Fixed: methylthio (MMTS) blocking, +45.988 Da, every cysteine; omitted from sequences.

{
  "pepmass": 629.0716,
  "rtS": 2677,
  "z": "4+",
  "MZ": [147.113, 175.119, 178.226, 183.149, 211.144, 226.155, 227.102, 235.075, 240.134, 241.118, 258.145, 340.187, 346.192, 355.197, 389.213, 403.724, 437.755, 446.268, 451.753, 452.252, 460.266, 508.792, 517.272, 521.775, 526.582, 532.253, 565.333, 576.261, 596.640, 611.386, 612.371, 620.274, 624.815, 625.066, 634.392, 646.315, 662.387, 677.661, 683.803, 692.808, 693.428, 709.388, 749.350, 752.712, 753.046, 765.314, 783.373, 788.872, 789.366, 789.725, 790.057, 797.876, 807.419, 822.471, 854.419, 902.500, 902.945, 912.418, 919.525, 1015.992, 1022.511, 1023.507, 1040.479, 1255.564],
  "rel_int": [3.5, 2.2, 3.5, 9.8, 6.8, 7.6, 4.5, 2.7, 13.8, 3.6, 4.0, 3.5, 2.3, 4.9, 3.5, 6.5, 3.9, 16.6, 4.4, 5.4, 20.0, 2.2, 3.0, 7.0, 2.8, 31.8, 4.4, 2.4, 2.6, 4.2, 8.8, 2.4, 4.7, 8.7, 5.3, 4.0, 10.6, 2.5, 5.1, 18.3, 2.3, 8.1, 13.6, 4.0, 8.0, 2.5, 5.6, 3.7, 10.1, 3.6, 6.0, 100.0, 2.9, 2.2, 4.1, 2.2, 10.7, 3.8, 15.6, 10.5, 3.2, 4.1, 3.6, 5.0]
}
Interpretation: KEPKPEPLPLESQQEHEQGGQK
Assignment confidence: 0.99
PTMs: none | Calculated monoisotopic mass: 2512.2558 Da | Matched intensity: 84% | Cleavages seen: 16 of 21
Fragment annotation:
147.113	y_1
389.213	y_4
517.272	y_5
646.315	y_6
783.373	y_7
912.418	y_8
1040.479	y_9
1255.564	y_11
692.808	y_12(2+)
749.350	y_13(2+)
797.876	y_14(2+)
532.253	y_14(3+)
854.419	y_15(2+)
902.945	y_16(2+)
1015.992	y_18(2+)
677.661	y_18(3+)
752.712	y_20(3+)
258.145	b_2
355.197	b_3
709.388	b_6
403.724	b_7(2+)
919.525	b_8
460.266	b_8(2+)
508.792	b_9(2+)
565.333	b_10(2+)
789.725	b_21(3+)
576.261	y_10-17(2+)
683.803	y_12-18(2+)
788.872	y_14-18(2+)
789.366	y_14-17(2+)
240.134	b_2-18
241.118	b_2-17
346.192	b_6-18(2+)
902.500	b_8-17
451.753	b_8-17(2+)
624.815	prec-17(4+)
183.149	int. PL-28
211.144	int. PL
226.155	int. PK
227.102	int. EP
340.187	int. EPL
452.252	int. EPKP
662.387	int. PKPEPL
625.066	prec-17(4+) M+1
753.046	y_20(3+) M+1
790.057	b_21(3+) M+1

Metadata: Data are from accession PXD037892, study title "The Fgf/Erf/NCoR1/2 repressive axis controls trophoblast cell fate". The sample under study is from Mus musculus. Recorded for this sample: strain: TSGFP trophoblast stem cell line; material: trophoblast stem cells; genotype: Tbl1x-3xFlag overexpression; treatment: PD0325901; dose: 3 µM; extract: anti-FLAG co-immunoprecipitation of nuclear extract, on-bead digest; method: Orbitrap Fusion Lumos. For digestion, trypsin was used. Fragmentation was done with HCD.